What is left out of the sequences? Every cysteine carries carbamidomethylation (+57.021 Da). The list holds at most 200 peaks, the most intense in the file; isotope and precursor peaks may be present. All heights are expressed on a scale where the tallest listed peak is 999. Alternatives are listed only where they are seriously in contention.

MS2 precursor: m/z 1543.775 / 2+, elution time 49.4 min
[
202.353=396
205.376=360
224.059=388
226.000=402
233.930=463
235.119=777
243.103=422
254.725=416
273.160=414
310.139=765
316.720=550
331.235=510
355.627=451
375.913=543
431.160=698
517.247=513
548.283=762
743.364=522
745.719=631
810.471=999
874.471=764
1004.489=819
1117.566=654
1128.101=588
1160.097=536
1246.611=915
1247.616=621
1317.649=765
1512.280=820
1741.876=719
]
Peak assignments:
331.235,y3
431.160,internal PM(ox)AD
548.283,internal PHLEA
810.471,y8-CH4SO
874.471,y8
1004.489,b9
1117.566,b10
1246.611,b11
1247.616,b11 isotope
1317.649,b12
1741.876,b16
Interpretation: (pyro)-QFLPETAPHLEAPVEVDLDQPM(ox)ADILAK (prob. 0.90)
Modifications: cyclisation to pyroglutamate on the N-terminus and oxidation on M22
Theoretical neutral mass: 3085.5318 Da
Backbone bonds with an ion: 7 of 27
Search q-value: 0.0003
Taxon: Flavobacterium johnsoniae

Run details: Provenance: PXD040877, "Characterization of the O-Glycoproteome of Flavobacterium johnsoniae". The biological material was derived from Flavobacterium johnsoniae UW101. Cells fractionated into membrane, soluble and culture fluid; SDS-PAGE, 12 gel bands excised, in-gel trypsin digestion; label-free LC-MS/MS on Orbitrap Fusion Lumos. Experimental condition: strain: UW101; extract: SDS-PAGE gel bands, trypsin digest. Proteolytic enzyme: trypsin. The experiment used Orbitrap Fusion Lumos as its mass spectrometer.